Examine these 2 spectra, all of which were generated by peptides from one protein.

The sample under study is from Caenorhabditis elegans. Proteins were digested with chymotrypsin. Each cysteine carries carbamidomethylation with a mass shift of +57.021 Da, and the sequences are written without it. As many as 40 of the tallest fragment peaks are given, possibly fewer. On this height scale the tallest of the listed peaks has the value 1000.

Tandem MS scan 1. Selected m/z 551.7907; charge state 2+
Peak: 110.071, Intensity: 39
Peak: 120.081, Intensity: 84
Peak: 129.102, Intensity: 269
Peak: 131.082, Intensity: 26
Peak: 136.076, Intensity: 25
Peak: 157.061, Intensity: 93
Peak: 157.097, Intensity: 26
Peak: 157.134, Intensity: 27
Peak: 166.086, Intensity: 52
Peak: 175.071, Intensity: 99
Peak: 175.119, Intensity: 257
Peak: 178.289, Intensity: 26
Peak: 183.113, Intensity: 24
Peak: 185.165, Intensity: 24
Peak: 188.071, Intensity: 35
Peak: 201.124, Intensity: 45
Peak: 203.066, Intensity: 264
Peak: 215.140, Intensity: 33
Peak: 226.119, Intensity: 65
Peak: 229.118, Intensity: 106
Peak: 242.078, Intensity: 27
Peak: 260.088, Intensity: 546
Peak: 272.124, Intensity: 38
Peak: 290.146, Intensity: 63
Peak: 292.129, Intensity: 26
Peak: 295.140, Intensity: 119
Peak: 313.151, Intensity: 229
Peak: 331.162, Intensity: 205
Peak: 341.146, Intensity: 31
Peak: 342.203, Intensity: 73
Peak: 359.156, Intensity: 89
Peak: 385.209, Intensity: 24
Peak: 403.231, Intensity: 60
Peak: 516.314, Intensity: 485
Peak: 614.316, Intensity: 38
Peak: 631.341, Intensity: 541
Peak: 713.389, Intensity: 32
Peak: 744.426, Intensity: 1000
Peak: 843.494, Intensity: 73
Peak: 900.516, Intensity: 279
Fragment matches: int(GV-CO) at 129.102, int(GV) at 157.097, a(2) at 175.071, y(1) at 175.119, int(ID-CO) at 201.124, b(2) at 203.066, int(ID) at 229.118, b(3)-H2O at 242.078, b(3) at 260.088, int(DGV) at 272.124, y(2) at 290.146, a(4) at 331.162, b(4)-H2O at 341.146, int(IDL) at 342.203, b(4) at 359.156, int(DGVI) at 385.209, y(3) at 403.231, y(4) at 516.314, y(5)-NH3 at 614.316, y(5) at 631.341, y(6) at 744.426, y(7) at 843.494, y(8) at 900.516
Top candidate: SDGVIDLIDR - very strong, 99%

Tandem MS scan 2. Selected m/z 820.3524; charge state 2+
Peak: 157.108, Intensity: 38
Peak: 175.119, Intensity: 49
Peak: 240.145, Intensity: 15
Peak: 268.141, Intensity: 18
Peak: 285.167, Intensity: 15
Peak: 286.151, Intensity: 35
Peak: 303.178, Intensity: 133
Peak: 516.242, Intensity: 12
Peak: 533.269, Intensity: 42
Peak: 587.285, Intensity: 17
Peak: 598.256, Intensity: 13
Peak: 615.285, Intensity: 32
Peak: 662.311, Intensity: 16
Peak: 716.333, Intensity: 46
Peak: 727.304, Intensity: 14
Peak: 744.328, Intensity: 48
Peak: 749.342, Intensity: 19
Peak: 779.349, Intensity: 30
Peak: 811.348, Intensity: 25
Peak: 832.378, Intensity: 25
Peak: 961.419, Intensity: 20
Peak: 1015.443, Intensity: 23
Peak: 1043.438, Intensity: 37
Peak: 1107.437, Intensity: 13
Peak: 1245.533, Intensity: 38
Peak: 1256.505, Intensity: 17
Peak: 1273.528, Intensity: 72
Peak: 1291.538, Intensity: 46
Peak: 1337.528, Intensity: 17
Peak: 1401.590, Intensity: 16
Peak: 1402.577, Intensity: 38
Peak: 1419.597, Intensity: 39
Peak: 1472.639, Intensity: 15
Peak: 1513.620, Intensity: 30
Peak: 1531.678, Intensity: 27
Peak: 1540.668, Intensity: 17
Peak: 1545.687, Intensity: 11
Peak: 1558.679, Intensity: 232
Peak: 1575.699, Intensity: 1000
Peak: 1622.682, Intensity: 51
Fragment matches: y(1)-H2O at 157.108, y(1) at 175.119, b(2)-NH3 at 268.141, b(2) at 285.167, y(2)-NH3 at 286.151, y(2) at 303.178, y(4)-NH3 at 516.242, y(4) at 533.269, b(6)-NH3 at 598.256, b(6) at 615.285, y(5) at 662.311, a(7) at 716.333, b(7)-NH3 at 727.304, b(7) at 744.328, y(6) at 749.342, precursor-H2O²⁺ at 811.348, y(7)-CH4SO at 832.378, y(8)-CH4SO at 961.419, b(10)-CH4SO at 1043.438, b(10) at 1107.437, b(12)-CH4SO at 1273.528, y(12)-CH4SO at 1291.538, b(12) at 1337.528, b(13)-CH4SO at 1401.590, y(13)-CH4SO at 1419.597
Top candidate: RQSGGEEM[Oxidation]SETEQR - very strong, 99%

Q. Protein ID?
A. Acetyl-CoA hydrolase (CELE_ZK1320.9, Q09657).

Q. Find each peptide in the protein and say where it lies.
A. RQSGGEEMSETEQR (219-232), SDGVIDLIDR (277-286).

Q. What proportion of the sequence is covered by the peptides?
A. 24 of 472 residues; coverage 5%.